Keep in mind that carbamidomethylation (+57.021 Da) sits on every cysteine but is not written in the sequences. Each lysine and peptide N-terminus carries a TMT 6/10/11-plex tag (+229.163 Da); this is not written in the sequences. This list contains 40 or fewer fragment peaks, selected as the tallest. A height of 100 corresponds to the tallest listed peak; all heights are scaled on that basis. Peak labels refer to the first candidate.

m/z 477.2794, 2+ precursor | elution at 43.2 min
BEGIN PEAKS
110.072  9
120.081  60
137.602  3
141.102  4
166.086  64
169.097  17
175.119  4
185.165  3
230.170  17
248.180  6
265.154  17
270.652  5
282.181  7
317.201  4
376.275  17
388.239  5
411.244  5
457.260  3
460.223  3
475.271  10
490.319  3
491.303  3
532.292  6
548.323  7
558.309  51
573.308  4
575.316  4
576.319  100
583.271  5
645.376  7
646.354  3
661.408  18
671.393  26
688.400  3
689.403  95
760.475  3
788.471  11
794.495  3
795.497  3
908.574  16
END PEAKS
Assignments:
166.086 → y1
265.154 → y2
317.201 → b1
388.239 → b2
475.271 → b3
576.319 → b4
689.403 → b5
788.471 → b6
457.260 → b3-H2O
558.309 → b4-H2O
671.393 → b5-H2O
548.323 → a4
661.408 → a5
760.475 → a6
120.081 → immonium F
230.170 → whole tag
Proposed peptide: SASTLVF (almost certain)
Elemental formula: C41[13C]4H73N8[15N]O13 | Calculated monoisotopic mass: 952.5432 Da | Mass error: +1.1 ppm | Intensity explained: 77% | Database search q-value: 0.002 | Protein's organism: Oceanidesulfovibrio marinus | Measured neutral mass: 952.544 Da | Residues whose order the peaks leave open: none

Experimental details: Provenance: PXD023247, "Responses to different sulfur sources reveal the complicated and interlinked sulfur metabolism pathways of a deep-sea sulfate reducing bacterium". The sample material stems from Oceanidesulfovibrio marinus. Sample conditions: run type: fraction series; strain: CS1; material: cells. Digestion: trypsin. MS2 spectra: HCD, acquired on Q Exactive Plus.